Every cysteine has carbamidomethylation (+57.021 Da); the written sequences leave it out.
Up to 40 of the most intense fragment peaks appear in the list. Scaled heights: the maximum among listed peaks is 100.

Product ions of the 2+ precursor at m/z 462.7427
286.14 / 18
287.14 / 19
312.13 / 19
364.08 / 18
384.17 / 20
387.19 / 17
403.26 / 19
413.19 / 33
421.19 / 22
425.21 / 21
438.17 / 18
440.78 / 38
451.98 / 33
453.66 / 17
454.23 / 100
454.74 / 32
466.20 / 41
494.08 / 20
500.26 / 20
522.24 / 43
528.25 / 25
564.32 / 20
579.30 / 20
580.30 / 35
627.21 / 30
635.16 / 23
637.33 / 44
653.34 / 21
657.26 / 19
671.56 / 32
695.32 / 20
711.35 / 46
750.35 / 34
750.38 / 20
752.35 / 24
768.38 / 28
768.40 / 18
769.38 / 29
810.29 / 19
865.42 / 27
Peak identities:
454.23	precursor-NH3²⁺
500.26	y5
579.30	b7
711.35	y8
750.35	b9
768.38	y9
Peptide matches: {"RGPGGPGGNR": "very high, 99%"}
Mods: none
Chemical formula: C36H61N17O12
Theoretical neutral mass: 923.4686 Da
Precursor error: +2.5 ppm
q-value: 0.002
Source protein: Small ribosomal subunit protein uS5 (rps5, A0ABY6HUR8)
Measured neutral mass: 923.471 Da

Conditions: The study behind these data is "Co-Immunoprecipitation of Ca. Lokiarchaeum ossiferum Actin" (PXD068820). The sample derives from Candidatus Lokiarchaeum ossiferum. Sample conditions: material: formaldehyde-crosslinked cell lysate; treatment: anti-Lokiactin antibody pull-down; extract: immunoprecipitation, on-bead digest. Proteolysis: trypsin. The mass spectrometer was timsTOF HT.